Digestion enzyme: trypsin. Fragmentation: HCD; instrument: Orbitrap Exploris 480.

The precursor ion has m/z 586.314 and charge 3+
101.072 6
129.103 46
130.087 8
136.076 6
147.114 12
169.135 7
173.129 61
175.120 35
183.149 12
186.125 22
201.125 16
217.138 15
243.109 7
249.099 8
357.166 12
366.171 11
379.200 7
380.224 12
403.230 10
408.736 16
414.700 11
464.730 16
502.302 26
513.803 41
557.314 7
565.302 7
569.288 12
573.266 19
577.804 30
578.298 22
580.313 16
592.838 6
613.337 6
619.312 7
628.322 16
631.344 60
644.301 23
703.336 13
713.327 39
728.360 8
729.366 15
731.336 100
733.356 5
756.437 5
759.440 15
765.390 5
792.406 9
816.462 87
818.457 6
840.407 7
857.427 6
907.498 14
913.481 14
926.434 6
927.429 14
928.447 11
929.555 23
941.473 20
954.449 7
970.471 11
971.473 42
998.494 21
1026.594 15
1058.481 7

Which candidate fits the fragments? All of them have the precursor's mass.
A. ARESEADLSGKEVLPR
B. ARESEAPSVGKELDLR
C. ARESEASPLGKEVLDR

ARESEASPLGKEVLDR, option C.

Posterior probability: 0.99
Identified fragments: 731.336: b7; 816.462: y7; 631.344: y5; 513.803: y9++; 713.327: b7-H2O; 175.120: y1; 502.302: y4; 644.301: b6; 929.555: y8; 186.125: GK internal; 998.494: b10; 941.473: b9; 573.266: b5; 408.736: y7++; 628.322: b12++; 580.313: parent-H2O+++; 1026.594: y9; 759.440: y6; 913.481: a9; 703.336: a7; 357.166: b7-H2O++; 380.224: y6++; 366.171: b7++; 414.700: b8++; 403.230: y3; 619.312: b12-H2O++; 592.838: y11++; 613.337: y5-H2O